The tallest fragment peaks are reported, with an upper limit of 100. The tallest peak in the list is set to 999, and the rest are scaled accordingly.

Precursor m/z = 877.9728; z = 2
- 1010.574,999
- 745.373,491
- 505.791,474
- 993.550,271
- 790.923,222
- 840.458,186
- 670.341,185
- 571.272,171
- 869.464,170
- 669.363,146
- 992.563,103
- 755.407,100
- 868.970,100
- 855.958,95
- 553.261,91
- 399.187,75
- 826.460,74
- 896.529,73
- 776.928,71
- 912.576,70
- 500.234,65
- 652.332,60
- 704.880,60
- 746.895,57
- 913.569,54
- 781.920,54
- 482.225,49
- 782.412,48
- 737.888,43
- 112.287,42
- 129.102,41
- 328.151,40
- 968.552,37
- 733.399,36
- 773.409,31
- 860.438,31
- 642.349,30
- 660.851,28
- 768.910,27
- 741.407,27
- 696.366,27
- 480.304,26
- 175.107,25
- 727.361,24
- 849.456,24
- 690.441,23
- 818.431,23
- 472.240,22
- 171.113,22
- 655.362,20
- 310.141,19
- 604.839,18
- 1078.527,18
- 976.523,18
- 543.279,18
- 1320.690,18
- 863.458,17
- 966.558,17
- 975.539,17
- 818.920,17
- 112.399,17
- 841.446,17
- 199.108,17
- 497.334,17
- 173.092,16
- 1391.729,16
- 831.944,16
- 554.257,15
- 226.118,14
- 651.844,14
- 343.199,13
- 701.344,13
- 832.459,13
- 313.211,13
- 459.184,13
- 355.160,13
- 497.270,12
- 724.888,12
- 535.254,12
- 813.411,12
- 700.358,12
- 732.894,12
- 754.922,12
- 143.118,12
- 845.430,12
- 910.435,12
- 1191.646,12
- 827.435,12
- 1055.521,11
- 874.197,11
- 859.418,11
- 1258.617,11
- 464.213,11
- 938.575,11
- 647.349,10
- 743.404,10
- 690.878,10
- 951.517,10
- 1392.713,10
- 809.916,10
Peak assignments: y2 = 175.107; y8 = 745.373; y13 = 1258.617; b2 = 313.211; b4 = 497.334; b9 = 1010.574; b9^2+ = 505.791; b11^2+ = 604.839; b12^2+ = 669.363; b13^2+ = 704.880; b14^2+ = 755.407; b15^2+ = 790.923; b16^2+ = 840.458; y8-H2O = 727.361; b4-NH3 = 480.304; b6-NH3 = 690.441; b9-H2O = 992.563; b9-NH3 = 993.550; b11-NH3 = 1191.646; b12-NH3 = 1320.690; b12-NH3^2+ = 660.851; b13-NH3 = 1391.729; b13-NH3^2+ = 696.366; b14-NH3^2+ = 746.895; b15-H2O^2+ = 781.920; b15-NH3^2+ = 782.412; b16-NH3^2+ = 831.944; prec-H2O^2+ = 868.970; prec-NH3^2+ = 869.464; AV-CO internal = 143.118; AV internal = 171.113; AT internal = 173.092; PT internal = 199.108; PTE-H2O internal = 310.141; PTE internal = 328.151; ATAV internal = 343.199; PTEA internal = 399.187; PTEAT internal = 500.234; PTEATA internal = 571.272
Plausible peptides:
1) RRLAPITSDPTEATAVG | 0.99
Modifications: none
Bond coverage: 9 of 16
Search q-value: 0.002
Stretches of unproven order: L3-A4, P5-D9, P10-T11

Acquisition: The study covers Escherichia coli and Homo sapiens. Conditions of this sample: strain: A549; material: cells. Protease treatment was omitted before the peptides were measured. Acquired on Orbitrap Exploris 480 with HCD.